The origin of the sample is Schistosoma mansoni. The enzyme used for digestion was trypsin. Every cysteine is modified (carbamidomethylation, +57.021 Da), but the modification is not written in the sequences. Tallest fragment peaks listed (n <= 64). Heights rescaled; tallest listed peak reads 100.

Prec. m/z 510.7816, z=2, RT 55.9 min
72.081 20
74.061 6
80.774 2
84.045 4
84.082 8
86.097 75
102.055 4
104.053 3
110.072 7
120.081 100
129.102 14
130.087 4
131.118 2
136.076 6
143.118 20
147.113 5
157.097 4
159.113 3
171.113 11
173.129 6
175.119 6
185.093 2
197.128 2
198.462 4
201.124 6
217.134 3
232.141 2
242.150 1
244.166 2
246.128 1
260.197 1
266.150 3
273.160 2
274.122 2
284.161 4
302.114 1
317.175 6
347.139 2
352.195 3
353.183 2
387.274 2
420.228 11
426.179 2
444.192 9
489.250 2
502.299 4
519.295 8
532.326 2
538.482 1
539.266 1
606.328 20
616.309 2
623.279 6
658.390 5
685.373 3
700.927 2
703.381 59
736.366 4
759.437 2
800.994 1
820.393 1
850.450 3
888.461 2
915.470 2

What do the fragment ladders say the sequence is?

At charge 2+, a precursor m/z of 510.7816 gives a neutral mass of 1019.549 Da.

y series, reading in from the C-terminus, initial value water plus a proton (19.018):
y1 147.113: +128.095 = K
y2 260.197: +113.084 = L/I
y3 420.228: +160.031 = C(+57.02)
y4 519.295: +99.067 = V
y5 606.328: +87.033 = S
y6 703.381: +97.053 = P
y7 850.450: +147.069 = F
From: last y ion; to: whole peptide (MH+); difference: 170.11 = maybe A + V, or G + L/I; order not shown

From these steps alone: [170.11 Da]FPSVCLK. Mass does not tell L from I, so L stands for either.

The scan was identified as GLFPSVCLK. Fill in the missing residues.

170.11: GL, 170.106 by calculation
Peptide mass: 1019.547 Da (calculated).

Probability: 99%
Identified fragments:
72.081  imm(V)
84.082  imm(K-17)
86.097  imm(L/I)
120.081  imm(F)
129.102  y(1)-18
130.087  y(1)-17
143.118  a(2)
147.113  y(1)
157.097  PS-28 internal
171.113  b(2)
185.093  PS internal
246.128  CL-28 internal
260.197  y(2)
266.150  PSV-18 internal
274.122  CL internal
284.161  PSV internal
347.139  SVC internal
352.195  y(6)^2
420.228  y(3)
444.192  PSVC internal
519.295  y(4)
606.328  y(5)
685.373  y(6)-18
703.381  y(6)
850.450  y(7)